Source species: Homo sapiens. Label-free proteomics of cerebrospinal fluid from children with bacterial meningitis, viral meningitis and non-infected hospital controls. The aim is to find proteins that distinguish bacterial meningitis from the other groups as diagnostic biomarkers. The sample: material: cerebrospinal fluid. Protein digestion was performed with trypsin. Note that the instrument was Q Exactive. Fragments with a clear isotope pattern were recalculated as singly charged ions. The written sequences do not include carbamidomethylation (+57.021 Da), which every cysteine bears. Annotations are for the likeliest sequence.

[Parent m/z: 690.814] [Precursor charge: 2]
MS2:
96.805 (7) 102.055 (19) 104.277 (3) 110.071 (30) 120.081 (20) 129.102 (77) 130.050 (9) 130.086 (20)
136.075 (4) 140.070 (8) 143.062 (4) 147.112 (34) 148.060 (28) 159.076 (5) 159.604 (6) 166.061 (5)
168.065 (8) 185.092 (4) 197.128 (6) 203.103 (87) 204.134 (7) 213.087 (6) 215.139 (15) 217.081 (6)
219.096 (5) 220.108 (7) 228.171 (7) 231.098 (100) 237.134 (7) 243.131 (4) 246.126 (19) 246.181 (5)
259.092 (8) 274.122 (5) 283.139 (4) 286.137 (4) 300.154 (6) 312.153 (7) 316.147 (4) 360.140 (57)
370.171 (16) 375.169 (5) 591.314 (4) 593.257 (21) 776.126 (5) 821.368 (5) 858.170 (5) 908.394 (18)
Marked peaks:
- 148.06: y1
- 219.10: y2
- 593.26: y5
- 821.37: y7
- 908.39: y8
- 231.10: b2
- 360.14: b3
- 130.05: y1-H2O
- 213.09: b2-H2O
- 203.10: a2
- 215.14: int(EI-CO)
- 217.08: int(SE)
- 228.17: int(VK)
- 243.13: int(EI)
- 259.09: int(EE)
- 316.15: int(SEV)
- 375.17: int(KMD)
- 102.06: immonium E
Candidates, best first:
#1 TEEISEVKMDAE	0.99
Monoisotopic mass: 1379.6126 Da; Share of listed intensity explained: 54%; Cleavages seen: 7 of 11; Protein match: Amyloid-beta precursor protein (APP, P05067); Position in protein: 663-674; Peptide ends: one end was not made by the enzyme; Residues the ladder does not order: T1-E2, E6-V7, K8-D10